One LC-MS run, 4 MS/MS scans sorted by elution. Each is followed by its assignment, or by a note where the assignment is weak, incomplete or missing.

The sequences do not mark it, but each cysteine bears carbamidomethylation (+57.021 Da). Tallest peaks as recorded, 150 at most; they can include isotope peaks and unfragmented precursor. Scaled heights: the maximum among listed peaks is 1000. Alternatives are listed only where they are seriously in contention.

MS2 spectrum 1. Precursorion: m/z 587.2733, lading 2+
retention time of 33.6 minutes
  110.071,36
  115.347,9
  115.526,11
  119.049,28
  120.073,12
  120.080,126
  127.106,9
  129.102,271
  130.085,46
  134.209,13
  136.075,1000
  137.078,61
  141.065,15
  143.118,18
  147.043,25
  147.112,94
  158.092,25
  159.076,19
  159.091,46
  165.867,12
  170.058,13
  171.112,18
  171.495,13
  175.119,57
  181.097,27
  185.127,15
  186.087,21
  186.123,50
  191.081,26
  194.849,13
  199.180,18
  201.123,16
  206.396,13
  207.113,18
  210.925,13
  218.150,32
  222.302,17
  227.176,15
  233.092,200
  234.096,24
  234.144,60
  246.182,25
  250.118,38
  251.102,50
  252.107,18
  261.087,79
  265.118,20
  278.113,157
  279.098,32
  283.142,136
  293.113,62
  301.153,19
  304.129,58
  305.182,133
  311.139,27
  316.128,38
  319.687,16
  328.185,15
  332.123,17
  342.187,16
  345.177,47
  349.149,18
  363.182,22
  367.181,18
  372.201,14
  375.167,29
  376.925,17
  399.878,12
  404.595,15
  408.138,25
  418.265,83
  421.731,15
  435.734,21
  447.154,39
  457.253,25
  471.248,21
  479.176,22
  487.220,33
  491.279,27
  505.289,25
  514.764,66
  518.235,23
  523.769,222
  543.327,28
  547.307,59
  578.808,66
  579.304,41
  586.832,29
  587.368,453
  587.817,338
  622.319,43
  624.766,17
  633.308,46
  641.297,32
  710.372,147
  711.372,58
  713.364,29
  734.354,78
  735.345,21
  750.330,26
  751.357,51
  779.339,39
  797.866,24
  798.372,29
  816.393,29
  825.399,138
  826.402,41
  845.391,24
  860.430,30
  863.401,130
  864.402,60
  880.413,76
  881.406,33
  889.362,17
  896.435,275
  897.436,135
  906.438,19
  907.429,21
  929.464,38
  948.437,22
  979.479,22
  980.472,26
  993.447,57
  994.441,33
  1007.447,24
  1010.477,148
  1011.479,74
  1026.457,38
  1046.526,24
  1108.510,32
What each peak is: y1-H2O+ (129.102) | y1-NH3+ (130.085) | immonium Y (136.075) | immonium Y isotope (137.078) | internal SA-H2O (141.065) | y1+ (147.112) | internal NA-CO (158.092) | internal SA (159.076) | internal NA (186.087) | y2-NH3+ (201.123) | y2+ (218.150) | a2+ (250.118) | b2-NH3+ (261.087) | internal YE-CO (265.118) | b2+ (278.113) | internal YE (293.113) | y3+ (305.182) | b3-NH3+ (332.123) | b3+ (349.149) | internal DYE (408.138) | y4+ (418.265) | b4-NH3+ (447.154) | internal ADYE (479.176) | y5+ (547.307) | y6+ (710.372) | y6+ isotope (711.372) | y7+ (825.399) | y7+ isotope (826.402) | y8+ (896.435) | y8+ isotope (897.436) | y9-NH3+ (993.447) | y9+ (1010.477) | y9+ isotope (1011.479)
Possible peptides:
  YNADYELSAK | 0.99
Monoisotopic mass: 1172.5350 Da
Mass error: -2.5 ppm
Measured neutral mass: 1172.532 Da
Probably mixed in: YDGKWEVEEMKESK, 3+, precursor 586.60. Ions: y2+ (234.144) | b2+ (279.098) | y4+ (491.279) | y5+ (622.319) | b6+ (779.339) | y7+ (880.413) | y8+ (979.479) | b8+ (1007.447)

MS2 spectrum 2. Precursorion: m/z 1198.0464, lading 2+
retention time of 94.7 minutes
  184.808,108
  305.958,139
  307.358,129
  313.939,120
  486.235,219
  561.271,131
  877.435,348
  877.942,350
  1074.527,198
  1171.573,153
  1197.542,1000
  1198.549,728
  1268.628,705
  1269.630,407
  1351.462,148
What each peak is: internal PPYQ (486.235) | y5+ (561.271) | y16++ (877.435) | y16++ isotope (877.942) | y10+ (1074.527) | y11+ (1171.573) | y12+ (1268.628) | y12+ isotope (1269.630)
Possible peptides:
  DEDPNAPPYQPPPPFTAPMEGK | 0.60
Measured neutral mass: 2394.078 Da

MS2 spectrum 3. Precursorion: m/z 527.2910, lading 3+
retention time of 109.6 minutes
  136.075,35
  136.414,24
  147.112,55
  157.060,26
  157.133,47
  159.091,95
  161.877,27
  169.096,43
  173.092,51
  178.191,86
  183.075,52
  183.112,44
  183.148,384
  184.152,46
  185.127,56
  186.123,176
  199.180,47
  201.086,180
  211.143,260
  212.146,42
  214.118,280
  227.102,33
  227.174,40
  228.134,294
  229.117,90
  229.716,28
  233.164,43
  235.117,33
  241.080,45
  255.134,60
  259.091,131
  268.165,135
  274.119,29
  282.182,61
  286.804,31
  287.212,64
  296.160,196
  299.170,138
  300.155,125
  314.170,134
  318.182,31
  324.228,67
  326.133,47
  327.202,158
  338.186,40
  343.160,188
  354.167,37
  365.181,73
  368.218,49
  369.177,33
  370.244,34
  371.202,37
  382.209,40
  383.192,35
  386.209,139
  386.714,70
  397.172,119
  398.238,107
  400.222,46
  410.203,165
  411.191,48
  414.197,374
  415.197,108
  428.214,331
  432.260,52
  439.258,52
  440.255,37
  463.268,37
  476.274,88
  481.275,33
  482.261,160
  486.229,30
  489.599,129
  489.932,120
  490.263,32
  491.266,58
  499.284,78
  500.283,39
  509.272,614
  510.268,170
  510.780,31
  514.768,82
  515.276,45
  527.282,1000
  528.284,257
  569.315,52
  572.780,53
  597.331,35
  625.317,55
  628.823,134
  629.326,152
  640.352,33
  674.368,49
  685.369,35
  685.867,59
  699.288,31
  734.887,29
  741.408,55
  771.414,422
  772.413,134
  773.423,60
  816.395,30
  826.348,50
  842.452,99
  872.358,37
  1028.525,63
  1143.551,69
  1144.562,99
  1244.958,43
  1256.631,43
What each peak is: immonium Y (136.075) | y1+ (147.112) | immonium W (159.091) | a2+ (183.148) | a2+ isotope (184.152) | b2+ (211.143) | b2+ isotope (212.146) | b3+ (324.228) | y6++ (386.209) | y6++ isotope (386.714) | internal LDW (415.197) | y12+++ (489.599) | y12+++ isotope (489.932) | y12+++ 2nd isotope (490.263) | y8++ (514.768) | internal ILDW (528.284) | y10++ (628.823) | y10++ isotope (629.326) | y5+ (674.368) | y11++ (685.369) | y6+ (771.414) | y6+ isotope (772.413) | y6+ 2nd isotope (773.423) | y7+ (842.452) | y8+ (1028.525) | y9+ (1143.551) | y10+ (1256.631)
Possible peptides:
  LPILDWAPHYNLK | 0.99
Monoisotopic mass: 1578.8558 Da
Mass error: -3.0 ppm
Measured neutral mass: 1578.851 Da

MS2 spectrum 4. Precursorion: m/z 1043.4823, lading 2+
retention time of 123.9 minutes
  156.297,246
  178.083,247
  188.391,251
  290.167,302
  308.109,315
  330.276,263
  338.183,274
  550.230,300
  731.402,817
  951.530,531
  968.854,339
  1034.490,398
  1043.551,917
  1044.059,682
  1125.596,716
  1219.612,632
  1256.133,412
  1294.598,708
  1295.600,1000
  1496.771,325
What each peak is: b2+ (308.109) | y2+ (338.183) | b4+ (550.230) | parent-H2O++ (1034.490) | y11+ (1294.598) | y11+ isotope (1295.600)
Possible peptides:
  CFIEEIPDETMVIGNYR | 0.90
Monoisotopic mass: 2084.9547 Da
Mass error: -2.2 ppm
Measured neutral mass: 2084.950 Da

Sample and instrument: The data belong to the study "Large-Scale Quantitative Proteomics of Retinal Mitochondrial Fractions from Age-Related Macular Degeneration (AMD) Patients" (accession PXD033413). The sample comes from Homo sapiens. Protease used: trypsin. Mass spectrometer: Orbitrap Fusion Lumos.